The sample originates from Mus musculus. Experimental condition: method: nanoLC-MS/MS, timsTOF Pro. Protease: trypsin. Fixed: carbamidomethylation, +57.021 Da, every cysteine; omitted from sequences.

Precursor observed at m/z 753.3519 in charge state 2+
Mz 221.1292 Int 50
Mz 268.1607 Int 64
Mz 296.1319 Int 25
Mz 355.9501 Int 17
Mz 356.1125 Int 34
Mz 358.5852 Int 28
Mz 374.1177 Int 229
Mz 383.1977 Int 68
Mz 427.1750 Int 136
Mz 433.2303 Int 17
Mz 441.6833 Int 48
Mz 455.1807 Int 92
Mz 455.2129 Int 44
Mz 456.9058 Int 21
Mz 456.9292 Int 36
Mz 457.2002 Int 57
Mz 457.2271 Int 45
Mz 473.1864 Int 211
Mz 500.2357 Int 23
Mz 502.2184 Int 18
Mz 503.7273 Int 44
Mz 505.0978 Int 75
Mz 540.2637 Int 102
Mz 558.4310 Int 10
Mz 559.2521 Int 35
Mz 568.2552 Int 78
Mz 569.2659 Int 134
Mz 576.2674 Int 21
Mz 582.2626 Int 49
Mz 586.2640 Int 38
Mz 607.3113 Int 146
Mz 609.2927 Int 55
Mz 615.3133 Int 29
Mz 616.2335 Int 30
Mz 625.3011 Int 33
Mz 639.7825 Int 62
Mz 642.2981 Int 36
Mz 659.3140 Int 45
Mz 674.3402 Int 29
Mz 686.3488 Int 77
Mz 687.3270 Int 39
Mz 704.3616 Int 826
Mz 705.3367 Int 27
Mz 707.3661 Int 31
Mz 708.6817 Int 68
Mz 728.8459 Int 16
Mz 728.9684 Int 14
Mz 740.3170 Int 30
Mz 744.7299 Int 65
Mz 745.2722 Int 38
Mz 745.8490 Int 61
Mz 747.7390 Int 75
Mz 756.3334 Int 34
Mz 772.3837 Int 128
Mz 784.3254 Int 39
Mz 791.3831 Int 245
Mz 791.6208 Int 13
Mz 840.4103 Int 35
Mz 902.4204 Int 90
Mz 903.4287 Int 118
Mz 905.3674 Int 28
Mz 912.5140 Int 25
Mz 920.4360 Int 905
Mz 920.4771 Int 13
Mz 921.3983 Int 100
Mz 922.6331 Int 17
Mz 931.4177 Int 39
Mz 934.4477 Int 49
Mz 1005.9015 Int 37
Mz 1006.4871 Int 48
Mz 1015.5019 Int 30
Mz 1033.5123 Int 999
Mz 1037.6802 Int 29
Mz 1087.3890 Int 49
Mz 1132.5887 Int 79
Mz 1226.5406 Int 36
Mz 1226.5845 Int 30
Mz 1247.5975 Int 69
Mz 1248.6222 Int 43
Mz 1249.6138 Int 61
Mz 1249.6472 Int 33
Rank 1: EEDVIESPPTFDK
Assignment confidence: 99%
Mods: none
Elemental formula: C66H100N14O26
Calculated monoisotopic mass: 1504.6933 Da
Error: -2.7 ppm
Backbone bonds with an ion: 7 of 12
Source protein: Ciliogenesis-associated TTC17-interacting protein (Catip, B9EKE5)
Location: 263-275
Organism: Mus musculus
What each peak is:
356.11  b3-H2O
374.12  b3
455.18  b4-H2O
457.23  internal EDVI
473.19  b4
568.26  b5-H2O
586.26  b5
607.31  y5
615.31  y11-H2O^2
686.35  y6-H2O
687.33  y6-NH3
704.36  y6
784.33  b7-H2O
791.38  y7
902.42  y8-H2O
920.44  y8
1015.50  y9-H2O
1033.51  y9
1132.59  y10
1226.54  b11-H2O
1247.60  y11